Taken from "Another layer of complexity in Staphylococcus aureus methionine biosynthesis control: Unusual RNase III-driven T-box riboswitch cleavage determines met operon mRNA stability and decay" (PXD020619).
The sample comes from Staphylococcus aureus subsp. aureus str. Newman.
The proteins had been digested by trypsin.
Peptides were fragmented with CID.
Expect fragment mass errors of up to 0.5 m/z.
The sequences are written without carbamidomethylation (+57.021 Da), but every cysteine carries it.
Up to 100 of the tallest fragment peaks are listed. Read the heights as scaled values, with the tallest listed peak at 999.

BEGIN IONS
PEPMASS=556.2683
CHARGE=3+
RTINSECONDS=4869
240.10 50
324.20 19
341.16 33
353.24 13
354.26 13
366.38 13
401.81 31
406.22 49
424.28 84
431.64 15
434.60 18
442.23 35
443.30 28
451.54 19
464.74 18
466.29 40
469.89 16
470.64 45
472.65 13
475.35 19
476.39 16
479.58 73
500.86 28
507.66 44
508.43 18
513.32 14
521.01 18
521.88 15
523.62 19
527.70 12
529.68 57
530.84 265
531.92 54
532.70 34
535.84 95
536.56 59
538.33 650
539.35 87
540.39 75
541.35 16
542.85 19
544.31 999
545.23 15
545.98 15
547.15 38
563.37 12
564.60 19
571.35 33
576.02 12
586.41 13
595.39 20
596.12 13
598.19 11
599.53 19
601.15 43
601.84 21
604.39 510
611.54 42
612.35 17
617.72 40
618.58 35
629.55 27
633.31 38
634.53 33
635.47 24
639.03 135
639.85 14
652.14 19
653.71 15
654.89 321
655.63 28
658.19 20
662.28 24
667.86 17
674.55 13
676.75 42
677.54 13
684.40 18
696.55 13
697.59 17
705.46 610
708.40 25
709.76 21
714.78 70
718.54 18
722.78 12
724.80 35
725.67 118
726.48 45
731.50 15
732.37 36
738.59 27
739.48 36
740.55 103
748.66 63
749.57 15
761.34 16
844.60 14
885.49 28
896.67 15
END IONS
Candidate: EQTTFEEALDEAKR [high]
PTMs: none; Monoisotopic mass: 1665.7846 Da; Explained intensity: 31%; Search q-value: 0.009; Protein: Homoserine dehydrogenase (metL, A0A0H3K8E1); Residues: 172-185; Measured neutral mass: 1665.783 Da; Residues the ladder does not order: E1-Q2, A8-R14
Peak identities:
  240.10 b(2)-H2O
  341.16 b(3)-H2O
  401.81 y(7)++
  424.28 b(7)-H2O++
  442.23 b(4)-H2O
  466.29 y(8)++
  530.84 y(9)++
  604.39 y(10)++
  654.89 y(11)++
  705.46 y(12)++